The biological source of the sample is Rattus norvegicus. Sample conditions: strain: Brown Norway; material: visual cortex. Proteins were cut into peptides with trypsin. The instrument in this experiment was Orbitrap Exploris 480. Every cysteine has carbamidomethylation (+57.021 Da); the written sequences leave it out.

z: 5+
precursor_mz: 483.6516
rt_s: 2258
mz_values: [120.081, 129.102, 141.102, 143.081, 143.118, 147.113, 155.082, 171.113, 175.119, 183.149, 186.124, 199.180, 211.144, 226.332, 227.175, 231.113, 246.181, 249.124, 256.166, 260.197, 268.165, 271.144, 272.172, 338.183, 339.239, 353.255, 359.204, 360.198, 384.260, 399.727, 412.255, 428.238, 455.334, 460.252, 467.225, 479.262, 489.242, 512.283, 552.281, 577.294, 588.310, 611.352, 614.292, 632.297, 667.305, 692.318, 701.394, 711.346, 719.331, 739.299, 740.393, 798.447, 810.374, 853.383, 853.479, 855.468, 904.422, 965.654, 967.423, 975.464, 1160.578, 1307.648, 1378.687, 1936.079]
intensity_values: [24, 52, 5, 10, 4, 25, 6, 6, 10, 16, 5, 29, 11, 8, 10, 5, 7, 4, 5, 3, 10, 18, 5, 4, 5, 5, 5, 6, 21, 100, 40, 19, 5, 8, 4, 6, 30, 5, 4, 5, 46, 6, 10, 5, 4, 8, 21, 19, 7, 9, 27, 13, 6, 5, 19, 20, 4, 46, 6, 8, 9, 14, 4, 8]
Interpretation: AKTDHGAEIVYKSPVVSGDTSPR [0.90]
Precursor error: -0.9 ppm | Intensity explained: 6% | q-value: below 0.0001 | Observed mass: 2413.222 Da
Fragment matches:
m/z 175.119: y1
m/z 272.172: y2
m/z 359.204: y3
m/z 460.252: y4
m/z 614.292: y6-H2O
m/z 632.297: y6
m/z 719.331: y7
m/z 810.374: b8
Likely interfering peptide: ILEVHIDK, 2+, precursor 483.78. Ions: y1 147.113, b2 227.175, y4 512.283, y5 611.352, y6 740.393, y7 853.479